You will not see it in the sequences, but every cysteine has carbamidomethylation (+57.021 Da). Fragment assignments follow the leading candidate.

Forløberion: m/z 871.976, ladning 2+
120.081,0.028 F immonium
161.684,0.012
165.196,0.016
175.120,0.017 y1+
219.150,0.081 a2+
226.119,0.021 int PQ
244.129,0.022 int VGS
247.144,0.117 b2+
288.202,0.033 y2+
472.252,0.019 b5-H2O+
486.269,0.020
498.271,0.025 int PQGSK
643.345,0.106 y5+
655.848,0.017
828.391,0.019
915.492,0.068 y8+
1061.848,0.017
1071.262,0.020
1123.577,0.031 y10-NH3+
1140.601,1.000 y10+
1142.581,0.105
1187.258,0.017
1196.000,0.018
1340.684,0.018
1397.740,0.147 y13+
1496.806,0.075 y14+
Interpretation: VFVGSLPQGSKPEELR
Match confidence: probable, 90%
Calculated mass: 1741.9363 Da | Intensity explained: 87% | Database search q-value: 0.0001 | Order not shown by the fragments: V1-F2, G4-L6, P7-Q8, G9-K11, P12-E14

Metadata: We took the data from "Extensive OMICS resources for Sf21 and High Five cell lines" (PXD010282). The study's record names Spodoptera frugiperda and Trichoplusia ni. Sample conditions: strain: High Five; material: cells; extract: tryptic peptides, high pH reversed-phase prefractionated; method: MaxQuant Andromeda peak list, HCD FTMS. Protease used: trypsin. The software merged each recognised isotope cluster into one peak at charge 1.